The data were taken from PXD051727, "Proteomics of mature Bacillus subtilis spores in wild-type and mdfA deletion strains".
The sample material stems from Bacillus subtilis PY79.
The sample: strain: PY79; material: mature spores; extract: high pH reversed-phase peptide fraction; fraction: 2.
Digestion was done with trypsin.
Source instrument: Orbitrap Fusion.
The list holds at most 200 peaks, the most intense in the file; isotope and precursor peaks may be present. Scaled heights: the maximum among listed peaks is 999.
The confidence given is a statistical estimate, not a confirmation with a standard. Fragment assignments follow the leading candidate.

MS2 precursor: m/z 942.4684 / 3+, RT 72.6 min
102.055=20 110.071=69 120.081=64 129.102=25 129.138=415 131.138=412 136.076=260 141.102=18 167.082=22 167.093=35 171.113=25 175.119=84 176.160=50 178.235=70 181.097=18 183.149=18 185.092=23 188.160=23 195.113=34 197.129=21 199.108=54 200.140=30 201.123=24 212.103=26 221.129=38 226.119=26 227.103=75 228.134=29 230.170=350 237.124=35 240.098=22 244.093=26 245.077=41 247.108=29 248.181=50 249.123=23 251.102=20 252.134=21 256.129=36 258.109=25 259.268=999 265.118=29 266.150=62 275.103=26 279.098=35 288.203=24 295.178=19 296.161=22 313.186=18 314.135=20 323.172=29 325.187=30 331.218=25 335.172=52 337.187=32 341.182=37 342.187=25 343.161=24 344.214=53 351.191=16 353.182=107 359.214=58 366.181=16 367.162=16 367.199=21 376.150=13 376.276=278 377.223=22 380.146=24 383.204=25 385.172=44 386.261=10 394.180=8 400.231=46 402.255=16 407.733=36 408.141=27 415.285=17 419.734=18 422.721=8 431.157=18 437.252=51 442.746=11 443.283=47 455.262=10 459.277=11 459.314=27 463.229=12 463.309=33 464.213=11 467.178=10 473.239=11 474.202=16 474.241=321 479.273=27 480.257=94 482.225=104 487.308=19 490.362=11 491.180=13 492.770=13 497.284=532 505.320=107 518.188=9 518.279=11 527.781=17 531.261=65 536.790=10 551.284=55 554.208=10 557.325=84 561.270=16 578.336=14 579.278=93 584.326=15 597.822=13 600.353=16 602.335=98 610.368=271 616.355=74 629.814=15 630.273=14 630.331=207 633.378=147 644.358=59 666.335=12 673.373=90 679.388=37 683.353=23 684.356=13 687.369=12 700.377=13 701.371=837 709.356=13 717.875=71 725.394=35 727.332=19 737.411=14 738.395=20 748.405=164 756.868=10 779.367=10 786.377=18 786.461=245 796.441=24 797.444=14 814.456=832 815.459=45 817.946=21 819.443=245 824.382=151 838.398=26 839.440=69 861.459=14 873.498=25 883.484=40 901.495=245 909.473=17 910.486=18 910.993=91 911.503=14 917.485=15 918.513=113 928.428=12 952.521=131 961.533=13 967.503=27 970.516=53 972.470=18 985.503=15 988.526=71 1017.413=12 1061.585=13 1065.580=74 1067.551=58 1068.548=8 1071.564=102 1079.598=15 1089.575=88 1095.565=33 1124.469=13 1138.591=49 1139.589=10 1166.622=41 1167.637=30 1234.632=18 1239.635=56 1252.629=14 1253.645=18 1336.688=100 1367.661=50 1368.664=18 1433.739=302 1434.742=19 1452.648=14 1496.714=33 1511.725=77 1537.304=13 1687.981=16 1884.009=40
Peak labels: 102.06 -> imm. E, 120.08 -> imm. F, 129.14 -> tag reporter, 131.14 -> tag reporter, 136.08 -> imm. Y, 230.17 -> cleaved tag, 344.21 -> b1+, 376.28 -> y1+, 380.15 -> internal TYD, 408.14 -> internal YDE, 415.29 -> a2+, 443.28 -> b2+, 467.18 -> internal STYD, 487.31 -> y2-H2O+, 505.32 -> y2+, 557.33 -> b3+, 616.36 -> y3-NH3+, 633.38 -> y3+, 644.36 -> b4+, 748.41 -> y4+, 814.46 -> b6+, 815.46 -> b6+ 13C, 819.44 -> y5+, 873.50 -> a7+, 883.48 -> b7-H2O+, 901.50 -> b7+, 918.51 -> y6+, 970.52 -> b8-H2O+, 988.53 -> b8+, 1061.59 -> a9+, 1065.58 -> y7+, 1071.56 -> b9-H2O+, 1089.58 -> b9+, 1166.62 -> y8+, 1234.63 -> b10-H2O+, 1252.63 -> b10+, 1367.66 -> b11+, 1368.66 -> b11+ 13C, 1496.71 -> b12+
Assignment: (+229.16)-NVNSGLSSTYDEYTFVADQEK(+229.16)
Estimated probability: 0.99
Also possible: none found
Formula: C118[13C]8H191N27[15N]2O44
Precursor mass error: +0.9 ppm
Explained intensity: 36%
Backbone bonds with an ion: 19 of 20
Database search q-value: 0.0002
From protein: Swarming motility protein SwrC (swrC, O31501)
Protein's organism: Bacillus subtilis
Order not shown by the fragments: G5-L6